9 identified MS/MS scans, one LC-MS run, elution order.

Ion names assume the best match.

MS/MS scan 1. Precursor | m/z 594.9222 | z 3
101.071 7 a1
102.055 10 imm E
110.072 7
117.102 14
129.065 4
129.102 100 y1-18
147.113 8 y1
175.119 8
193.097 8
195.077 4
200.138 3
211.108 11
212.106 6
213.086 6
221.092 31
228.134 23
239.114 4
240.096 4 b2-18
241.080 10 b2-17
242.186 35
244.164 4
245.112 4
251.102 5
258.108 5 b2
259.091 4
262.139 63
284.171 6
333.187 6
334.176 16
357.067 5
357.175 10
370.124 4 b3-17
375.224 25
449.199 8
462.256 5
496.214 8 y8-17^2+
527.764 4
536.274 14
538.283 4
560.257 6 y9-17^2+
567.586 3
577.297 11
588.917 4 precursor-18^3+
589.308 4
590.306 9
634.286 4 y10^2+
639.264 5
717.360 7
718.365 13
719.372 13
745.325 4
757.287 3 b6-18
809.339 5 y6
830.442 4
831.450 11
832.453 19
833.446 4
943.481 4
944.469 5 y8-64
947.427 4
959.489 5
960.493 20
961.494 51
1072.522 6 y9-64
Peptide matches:
- QEEEMQAKEEEM(+15.99)QK - strong, 90%
Cleavages seen: 4 of 13; Source protein: Myosin-11 (Myh11, O08638); Taxon: Mus musculus
Probably mixed in: VQELQQQSAR, charge 2, m/z 593.81; its peaks: y1 175.119, b2 228.134, y3 333.187, b3 357.175, y5 589.308, y6 717.360, y8 959.489

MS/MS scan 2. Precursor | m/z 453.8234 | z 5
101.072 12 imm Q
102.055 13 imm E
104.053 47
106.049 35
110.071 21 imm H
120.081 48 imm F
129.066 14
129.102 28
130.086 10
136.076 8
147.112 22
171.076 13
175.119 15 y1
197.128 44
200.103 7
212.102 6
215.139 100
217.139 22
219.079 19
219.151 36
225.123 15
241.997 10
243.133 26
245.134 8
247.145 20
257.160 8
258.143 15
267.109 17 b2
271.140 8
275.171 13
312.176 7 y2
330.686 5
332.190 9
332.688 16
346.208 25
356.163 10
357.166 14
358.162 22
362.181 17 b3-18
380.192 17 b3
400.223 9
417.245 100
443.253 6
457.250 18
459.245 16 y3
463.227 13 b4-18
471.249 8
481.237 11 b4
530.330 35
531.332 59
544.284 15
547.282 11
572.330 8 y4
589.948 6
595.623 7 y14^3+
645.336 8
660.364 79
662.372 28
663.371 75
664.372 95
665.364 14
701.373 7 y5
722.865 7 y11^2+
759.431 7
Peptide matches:
- HELTPNEDEKQDKEIFHR - strong, 90%
Cleavages seen: 9 of 17; Source protein: Sodium/hydrogen exchanger 3 (Slc9a3, G3X939); Taxon: Mus musculus

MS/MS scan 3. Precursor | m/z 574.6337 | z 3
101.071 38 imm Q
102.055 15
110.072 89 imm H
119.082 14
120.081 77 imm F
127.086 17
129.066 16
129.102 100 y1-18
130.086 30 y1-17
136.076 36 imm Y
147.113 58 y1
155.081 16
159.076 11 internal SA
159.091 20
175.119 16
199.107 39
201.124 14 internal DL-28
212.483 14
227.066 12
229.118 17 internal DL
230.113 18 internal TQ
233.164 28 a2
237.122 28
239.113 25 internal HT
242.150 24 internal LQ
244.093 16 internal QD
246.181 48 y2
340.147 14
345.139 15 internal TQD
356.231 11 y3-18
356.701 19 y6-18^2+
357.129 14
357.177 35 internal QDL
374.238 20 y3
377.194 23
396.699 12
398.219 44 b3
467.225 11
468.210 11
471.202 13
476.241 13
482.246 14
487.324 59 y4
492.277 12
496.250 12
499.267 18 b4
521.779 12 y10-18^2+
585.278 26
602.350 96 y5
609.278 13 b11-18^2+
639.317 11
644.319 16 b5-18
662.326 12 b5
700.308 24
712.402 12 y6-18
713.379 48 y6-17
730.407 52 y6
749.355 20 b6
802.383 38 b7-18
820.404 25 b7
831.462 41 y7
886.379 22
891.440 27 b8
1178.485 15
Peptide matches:
- FLHTYSAATQDLQVK - very strong, 99%
Cleavages seen: 12 of 14; Source protein: GPI ethanolamine phosphate transferase 3, catalytic subunit (Pigo, Q9JJI6); Taxon: Mus musculus

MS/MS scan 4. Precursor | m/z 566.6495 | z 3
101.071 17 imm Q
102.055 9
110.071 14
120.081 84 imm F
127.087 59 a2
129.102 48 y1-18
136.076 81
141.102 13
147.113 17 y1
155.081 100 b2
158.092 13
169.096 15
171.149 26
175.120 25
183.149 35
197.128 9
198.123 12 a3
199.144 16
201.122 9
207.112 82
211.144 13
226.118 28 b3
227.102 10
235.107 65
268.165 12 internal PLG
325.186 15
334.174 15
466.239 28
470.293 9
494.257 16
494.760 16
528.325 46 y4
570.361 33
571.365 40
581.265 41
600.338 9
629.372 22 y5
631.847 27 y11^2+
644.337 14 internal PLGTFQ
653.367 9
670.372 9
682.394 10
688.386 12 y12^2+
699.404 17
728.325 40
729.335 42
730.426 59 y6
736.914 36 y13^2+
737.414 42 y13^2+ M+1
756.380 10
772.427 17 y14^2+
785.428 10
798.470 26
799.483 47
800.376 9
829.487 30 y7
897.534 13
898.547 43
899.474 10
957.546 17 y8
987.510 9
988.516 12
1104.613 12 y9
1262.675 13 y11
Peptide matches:
- GPAPLGTFQVTTPQRK - very strong, 99%
Cleavages seen: 11 of 15; Source protein: Delta(14)-sterol reductase LBR (Lbr, Q3U9G9); Taxon: Mus musculus
Probably mixed in: AYVVEPNLVK, charge 2, m/z 566.32; its peaks: b2 235.107, b3 334.174, y5 570.361, y6 699.404, y7 798.470, y8 897.534

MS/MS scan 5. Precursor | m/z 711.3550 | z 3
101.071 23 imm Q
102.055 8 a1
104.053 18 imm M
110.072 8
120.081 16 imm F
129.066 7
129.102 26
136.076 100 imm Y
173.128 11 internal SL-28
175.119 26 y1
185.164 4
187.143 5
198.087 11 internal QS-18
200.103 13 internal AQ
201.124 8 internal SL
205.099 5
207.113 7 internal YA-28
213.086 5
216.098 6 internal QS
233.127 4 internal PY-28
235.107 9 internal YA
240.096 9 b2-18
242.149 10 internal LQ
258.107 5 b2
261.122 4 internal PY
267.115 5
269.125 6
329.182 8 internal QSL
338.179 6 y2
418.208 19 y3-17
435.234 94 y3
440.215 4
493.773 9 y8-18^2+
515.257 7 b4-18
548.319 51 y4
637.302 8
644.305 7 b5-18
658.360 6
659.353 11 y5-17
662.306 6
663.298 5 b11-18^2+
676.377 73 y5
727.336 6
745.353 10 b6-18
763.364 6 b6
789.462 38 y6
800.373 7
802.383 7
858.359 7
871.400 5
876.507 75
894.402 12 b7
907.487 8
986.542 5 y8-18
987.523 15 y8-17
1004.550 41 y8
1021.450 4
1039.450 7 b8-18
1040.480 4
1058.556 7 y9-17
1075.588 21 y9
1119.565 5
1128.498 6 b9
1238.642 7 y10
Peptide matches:
- EQKFETMYAQSLQIPYR - very strong, 99%
Cleavages seen: 11 of 16; Source protein: ATP-dependent translocase ABCB1 (Abcb1a, P21447); Taxon: Mus musculus

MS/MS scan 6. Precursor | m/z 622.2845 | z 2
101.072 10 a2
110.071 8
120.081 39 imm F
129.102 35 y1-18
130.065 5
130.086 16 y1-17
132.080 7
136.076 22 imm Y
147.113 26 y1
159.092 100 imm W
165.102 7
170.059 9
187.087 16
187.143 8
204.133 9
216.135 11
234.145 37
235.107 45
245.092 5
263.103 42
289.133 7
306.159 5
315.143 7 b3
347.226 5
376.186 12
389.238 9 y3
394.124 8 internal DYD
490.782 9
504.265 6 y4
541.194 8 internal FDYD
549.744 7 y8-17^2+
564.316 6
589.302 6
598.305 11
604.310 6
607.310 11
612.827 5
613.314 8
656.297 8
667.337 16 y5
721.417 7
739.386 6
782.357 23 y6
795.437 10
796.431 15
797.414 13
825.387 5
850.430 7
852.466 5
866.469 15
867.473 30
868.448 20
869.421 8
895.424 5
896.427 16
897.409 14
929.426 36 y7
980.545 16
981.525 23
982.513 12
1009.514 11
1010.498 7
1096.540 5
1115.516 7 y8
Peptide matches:
- GAWFDYDLEK - very strong, 99%
Cleavages seen: 7 of 9; Source protein: Trehalase (Treh, Q9JLT2); Taxon: Mus musculus

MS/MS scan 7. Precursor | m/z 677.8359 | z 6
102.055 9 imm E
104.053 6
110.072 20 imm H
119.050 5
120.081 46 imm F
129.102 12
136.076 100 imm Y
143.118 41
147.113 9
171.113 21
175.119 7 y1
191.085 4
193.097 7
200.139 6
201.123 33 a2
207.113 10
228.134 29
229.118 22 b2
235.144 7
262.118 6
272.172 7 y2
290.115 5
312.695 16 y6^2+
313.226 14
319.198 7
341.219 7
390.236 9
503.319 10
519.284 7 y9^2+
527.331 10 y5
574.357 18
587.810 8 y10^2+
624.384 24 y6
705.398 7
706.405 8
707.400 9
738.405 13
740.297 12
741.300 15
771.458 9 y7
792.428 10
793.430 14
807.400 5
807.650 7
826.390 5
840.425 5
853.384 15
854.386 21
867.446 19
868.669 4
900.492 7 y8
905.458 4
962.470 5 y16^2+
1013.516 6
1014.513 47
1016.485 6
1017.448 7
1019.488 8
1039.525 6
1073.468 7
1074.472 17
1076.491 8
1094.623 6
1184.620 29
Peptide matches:
- VEESFNLQATHDLLYHQLDIDKYDHHEFPGVVPR - strong, 90%
Cleavages seen: 10 of 33; Source protein: Dol-P-Man:Man(7)GlcNAc(2)-PP-Dol alpha-1,6-mannosyltransferase (Alg12, Q8VDB2); Taxon: Mus musculus

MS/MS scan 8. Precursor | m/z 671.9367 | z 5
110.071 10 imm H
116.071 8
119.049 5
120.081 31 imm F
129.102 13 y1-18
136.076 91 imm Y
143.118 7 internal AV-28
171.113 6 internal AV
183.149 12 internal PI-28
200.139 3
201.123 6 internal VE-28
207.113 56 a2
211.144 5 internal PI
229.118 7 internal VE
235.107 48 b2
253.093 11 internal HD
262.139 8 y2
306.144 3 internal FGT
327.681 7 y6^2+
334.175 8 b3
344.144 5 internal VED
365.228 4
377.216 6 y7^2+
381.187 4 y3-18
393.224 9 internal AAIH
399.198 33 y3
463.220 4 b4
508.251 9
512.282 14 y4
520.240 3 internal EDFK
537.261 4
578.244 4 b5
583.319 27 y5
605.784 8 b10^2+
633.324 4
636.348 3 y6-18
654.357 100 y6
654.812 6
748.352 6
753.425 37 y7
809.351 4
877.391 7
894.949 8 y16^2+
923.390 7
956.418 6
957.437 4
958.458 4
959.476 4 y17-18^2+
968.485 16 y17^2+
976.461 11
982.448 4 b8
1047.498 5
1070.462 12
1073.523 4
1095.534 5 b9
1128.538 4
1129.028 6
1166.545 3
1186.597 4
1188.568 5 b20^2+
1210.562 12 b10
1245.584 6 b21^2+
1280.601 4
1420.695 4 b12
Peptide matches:
- YAVEDFKEIDPIFGTMKDFENLVAAIHDK - very strong, 99%
Cleavages seen: 17 of 28; Source protein: Amino acid transporter heavy chain SLC3A1 (Slc3a1, Q91WV7); Taxon: Mus musculus

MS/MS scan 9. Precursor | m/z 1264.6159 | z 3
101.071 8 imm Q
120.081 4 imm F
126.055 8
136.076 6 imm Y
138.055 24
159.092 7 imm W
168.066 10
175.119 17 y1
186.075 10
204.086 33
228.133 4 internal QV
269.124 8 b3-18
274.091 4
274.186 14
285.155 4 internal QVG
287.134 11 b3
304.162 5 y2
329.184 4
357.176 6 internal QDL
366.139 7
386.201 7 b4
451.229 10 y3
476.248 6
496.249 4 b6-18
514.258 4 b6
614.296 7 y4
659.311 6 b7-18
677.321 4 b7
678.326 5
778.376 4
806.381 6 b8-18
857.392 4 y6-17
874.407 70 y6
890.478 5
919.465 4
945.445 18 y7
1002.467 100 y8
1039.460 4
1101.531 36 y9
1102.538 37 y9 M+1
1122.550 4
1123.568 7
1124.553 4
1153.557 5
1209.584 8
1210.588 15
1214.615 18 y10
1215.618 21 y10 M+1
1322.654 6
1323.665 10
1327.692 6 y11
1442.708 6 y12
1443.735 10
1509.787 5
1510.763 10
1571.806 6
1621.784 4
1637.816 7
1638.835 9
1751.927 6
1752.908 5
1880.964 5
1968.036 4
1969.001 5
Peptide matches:
- GTQVGAYFGSAIALADLNNDGWQDLLVGAPYYFER - strong, 90%
Cleavages seen: 15 of 34; Source protein: Integrin alpha-3 (Itga3, Q62470); Taxon: Mus musculus

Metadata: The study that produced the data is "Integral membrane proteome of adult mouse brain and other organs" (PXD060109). Sample: Mus musculus. The peptides come from proteins digested with trypsin.